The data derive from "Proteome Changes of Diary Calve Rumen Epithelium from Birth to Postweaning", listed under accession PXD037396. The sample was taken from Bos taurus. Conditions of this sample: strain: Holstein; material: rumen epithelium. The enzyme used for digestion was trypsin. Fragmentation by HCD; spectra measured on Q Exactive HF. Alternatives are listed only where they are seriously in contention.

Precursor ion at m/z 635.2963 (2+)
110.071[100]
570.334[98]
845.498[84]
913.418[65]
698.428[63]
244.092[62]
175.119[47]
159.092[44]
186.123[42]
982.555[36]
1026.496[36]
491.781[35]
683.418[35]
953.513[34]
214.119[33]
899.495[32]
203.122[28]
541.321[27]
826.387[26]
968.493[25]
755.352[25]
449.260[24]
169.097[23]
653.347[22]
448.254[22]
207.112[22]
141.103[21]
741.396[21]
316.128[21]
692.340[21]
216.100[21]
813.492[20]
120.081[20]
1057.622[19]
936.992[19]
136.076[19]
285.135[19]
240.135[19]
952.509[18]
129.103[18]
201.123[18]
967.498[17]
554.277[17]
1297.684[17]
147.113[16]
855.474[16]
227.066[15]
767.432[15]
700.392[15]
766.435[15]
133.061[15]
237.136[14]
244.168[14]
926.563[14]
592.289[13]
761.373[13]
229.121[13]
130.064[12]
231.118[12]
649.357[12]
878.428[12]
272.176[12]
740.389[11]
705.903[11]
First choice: DQLSAYLC(cam)GSR
Confidence: very high
Other candidates: none found
Mass error: -3.1 ppm
Matched intensity: 19%
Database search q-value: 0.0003
From protein: Chromosome 23 C6orf132 homolog (C23H6orf132, A0A3Q1LLX1)
Residues: 470-480
Protein's organism: Bos taurus
Measured neutral mass: 1268.578 Da
Fragment ions:
913.418 → y8
244.092 → b2
175.119 → y1
1026.496 → y9
826.387 → y7
755.352 → y6
216.100 → a2
136.076 → imm Y
227.066 → b2-NH3
592.289 → y5
Probable second peptide in the scan: VNESTHYDLALTDVHFKPGQIR (4+, m/z 635.83): b2 214.119, y5 570.334, y6 698.428, y7 845.498, y8 982.555